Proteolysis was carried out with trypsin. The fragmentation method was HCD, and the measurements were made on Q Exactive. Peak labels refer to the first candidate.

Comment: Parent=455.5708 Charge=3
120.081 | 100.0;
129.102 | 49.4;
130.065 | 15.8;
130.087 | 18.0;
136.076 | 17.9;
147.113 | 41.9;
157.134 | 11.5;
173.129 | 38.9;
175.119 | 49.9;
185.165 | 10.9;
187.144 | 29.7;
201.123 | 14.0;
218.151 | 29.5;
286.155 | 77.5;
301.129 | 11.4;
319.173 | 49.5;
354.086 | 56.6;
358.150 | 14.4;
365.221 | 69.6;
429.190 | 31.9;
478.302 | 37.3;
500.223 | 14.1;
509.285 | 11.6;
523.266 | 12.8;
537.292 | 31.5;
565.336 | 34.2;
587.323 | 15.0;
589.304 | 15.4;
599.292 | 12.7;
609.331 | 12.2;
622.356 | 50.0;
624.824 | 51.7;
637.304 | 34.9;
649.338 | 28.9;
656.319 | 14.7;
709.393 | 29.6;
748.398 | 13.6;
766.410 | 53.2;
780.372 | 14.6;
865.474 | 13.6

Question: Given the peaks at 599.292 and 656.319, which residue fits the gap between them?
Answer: The residue mass of glycine (G) is 57.021, which matches the gap of 57.027.

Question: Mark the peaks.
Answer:
147.11: y1
218.15: y2
365.22: y3
478.30: y4
565.34: y5
622.36: y6
709.39: y7
766.41: y8
865.47: y9
537.29: y11^2
429.19: b4
500.22: b5
599.29: b6
656.32: b7
129.10: y1-H2O
130.09: y1-NH3
201.12: y2-NH3
748.40: y8-H2O
301.13: internal YH
358.15: internal GYH
120.08: imm(F)
136.08: imm(Y)

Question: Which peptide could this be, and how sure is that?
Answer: AGYHAVGSGSLFAK (99%)